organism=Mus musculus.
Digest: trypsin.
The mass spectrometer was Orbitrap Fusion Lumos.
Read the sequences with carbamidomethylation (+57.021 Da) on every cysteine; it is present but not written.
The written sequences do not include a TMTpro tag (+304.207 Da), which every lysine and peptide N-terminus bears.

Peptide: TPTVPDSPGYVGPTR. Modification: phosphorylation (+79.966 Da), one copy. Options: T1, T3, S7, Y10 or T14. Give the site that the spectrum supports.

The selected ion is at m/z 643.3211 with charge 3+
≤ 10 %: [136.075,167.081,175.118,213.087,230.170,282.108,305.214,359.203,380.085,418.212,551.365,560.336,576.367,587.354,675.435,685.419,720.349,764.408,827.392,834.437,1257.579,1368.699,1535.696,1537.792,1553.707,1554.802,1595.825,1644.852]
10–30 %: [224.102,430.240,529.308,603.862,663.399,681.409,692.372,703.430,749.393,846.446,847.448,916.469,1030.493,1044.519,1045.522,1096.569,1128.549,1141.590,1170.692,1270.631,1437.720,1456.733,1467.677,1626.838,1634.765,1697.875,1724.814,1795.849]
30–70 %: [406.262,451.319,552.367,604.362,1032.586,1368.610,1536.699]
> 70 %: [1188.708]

S7 bears the modification, and the peptide is TPTVPDS(+79.97)PGYVGPTR. Putting the modification on S7 matches y6 at 692.372, y7 at 749.393 and y8 at 846.446; putting it on Y10 does not. Supporting ion data: b3 at 604.362 and b4 at 703.430. Fit: S7, not T3. The observation of b1 at 406.262, b3 at 604.362 and b4 at 703.430 is consistent with S7 and inconsistent with T1.

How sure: almost certain
Fragment annotation: 136.075: Imm-Y, 175.118: y1, 305.214: tag ion, 380.085: internal-PDS(+79.97), 406.262: b1, 430.240: y4, 529.308: y5, 576.367: a3, 604.362: b3, 675.435: a4, 685.419: b4-H2O, 692.372: y6, 703.430: b4, 749.393: y7, 846.446: y8, 1030.493: y10-H3PO4, 1554.802: b13-H3PO4, 1634.765: b13-H2O